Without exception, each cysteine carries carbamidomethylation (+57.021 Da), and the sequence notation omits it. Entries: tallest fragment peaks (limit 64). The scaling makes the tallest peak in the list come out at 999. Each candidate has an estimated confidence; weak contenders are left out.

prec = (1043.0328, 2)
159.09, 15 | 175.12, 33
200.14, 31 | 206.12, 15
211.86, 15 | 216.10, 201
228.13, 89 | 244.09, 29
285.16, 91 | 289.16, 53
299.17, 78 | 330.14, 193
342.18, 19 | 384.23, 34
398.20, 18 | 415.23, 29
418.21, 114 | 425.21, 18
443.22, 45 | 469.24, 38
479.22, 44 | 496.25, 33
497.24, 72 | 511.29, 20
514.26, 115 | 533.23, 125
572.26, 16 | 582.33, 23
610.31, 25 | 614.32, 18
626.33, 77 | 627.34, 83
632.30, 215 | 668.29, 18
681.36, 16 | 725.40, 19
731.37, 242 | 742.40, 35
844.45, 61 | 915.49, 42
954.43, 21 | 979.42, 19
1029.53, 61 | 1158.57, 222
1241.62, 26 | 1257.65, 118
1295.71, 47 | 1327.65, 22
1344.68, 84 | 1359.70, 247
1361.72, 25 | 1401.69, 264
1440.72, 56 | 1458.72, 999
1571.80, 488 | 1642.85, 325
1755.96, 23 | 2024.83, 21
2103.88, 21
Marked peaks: 175.12 y1 +R | 289.16 y2 +N | 418.21 y3 +E | 533.23 y4 +D | 632.30 y5 +V | 731.37 y6 +V | 844.45 y7 +I | 915.49 y8 +A | 1029.53 y9 +N | 1158.57 y10 +E | 1257.65 y11 +V | 1344.68 y12 +S | 1401.69 y13 +G | 1458.72 y14 +G | 1571.80 y15 +L | 1642.85 y16 +A | 216.10 b2 +SQ | 330.14 b3 +N | 443.22 b4 +L | 514.26 b5 +A | 627.34 b6 +L | 1241.62 b13 | 1327.65 y12-NH3 | 1440.72 y14-H2O | 425.21 b4-H2O | 496.25 b5-H2O | 497.24 b5-NH3 | 610.31 b6-NH3 | 415.23 a4 | 200.14 internal NL-CO | 228.13 internal NL | 244.09 internal EN | 299.17 internal NLA
Match: SQNLALGGSVENAIVVDENR, near certain, 99%
Chemical formula: C86H145N27O33 | Precursor mass error: +0.6 ppm | Explained intensity: 83% | Bonds covered: 18 of 19 | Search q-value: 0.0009 | Protein's organism: Pseudomonas aeruginosa | Order taken from the database: S1-Q2

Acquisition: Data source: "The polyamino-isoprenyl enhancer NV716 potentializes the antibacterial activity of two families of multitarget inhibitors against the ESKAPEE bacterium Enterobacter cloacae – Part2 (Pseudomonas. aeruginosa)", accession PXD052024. The sample derives from Pseudomonas aeruginosa BWHPSA046. Recorded for this sample: strain: PAO1; material: total cell lysate; extract: streptavidin enrichment of desthiobiotin-clicked proteins. Cleavage enzyme: trypsin. Instrument for these spectra: Q Exactive Plus. Processing: isotope clusters collapsed and converted to charge 1; other peaks left as measured.